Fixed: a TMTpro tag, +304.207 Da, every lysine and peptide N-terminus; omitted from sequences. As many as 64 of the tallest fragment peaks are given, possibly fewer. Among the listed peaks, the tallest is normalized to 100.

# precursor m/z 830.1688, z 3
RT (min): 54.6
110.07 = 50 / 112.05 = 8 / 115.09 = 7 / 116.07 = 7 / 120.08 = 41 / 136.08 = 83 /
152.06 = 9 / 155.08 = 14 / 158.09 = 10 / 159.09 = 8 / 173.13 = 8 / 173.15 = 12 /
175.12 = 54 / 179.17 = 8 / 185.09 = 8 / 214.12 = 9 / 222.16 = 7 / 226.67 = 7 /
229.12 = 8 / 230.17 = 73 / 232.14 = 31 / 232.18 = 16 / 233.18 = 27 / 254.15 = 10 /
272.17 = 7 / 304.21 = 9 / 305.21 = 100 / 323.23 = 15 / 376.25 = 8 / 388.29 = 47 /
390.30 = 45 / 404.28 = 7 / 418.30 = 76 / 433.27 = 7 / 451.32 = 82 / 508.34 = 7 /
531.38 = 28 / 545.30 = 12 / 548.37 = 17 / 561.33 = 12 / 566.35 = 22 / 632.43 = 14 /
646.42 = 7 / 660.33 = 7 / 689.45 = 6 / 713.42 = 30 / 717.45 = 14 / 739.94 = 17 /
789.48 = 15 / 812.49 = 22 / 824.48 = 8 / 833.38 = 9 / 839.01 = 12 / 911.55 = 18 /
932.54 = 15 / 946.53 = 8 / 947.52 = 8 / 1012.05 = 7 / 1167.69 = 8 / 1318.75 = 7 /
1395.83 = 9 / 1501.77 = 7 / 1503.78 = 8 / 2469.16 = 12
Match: ILTGGADKNVVVFDK
Reliability: near certain
PTMs: only the fixed ones
Chemical formula: C95[13C]21H193N21[15N]6O31
Theoretical neutral mass: 2487.4882 Da
Error: -1.5 ppm
Explained intensity: 43%
Cleavages seen: 11 of 14
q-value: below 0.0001
Protein match: Pre-mRNA-processing factor 19 (PRPF19, Q9UMS4)
Position in protein: 237-251
Taxon: Homo sapiens
Stretches of unproven order: G5-D7, K8-N9
Peak annotations: y1 451.32, y2 566.35, y3 713.42, y4 812.49, y5 911.55, b1 418.30, b2 531.38, b3 632.43, b4 689.45, b7 932.54, b9^2 739.94, b10^2 789.48, b11^2 839.01, a1 390.30, internal KNV 646.42, F immonium 120.08, whole tag 305.21

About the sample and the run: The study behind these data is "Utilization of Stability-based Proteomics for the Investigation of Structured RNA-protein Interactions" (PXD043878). The sample under study is from Homo sapiens. Recorded for this sample: strain: LNCaP; material: nuclear lysate. The proteins had been digested by trypsin. Setup: Orbitrap Exploris 480, HCD.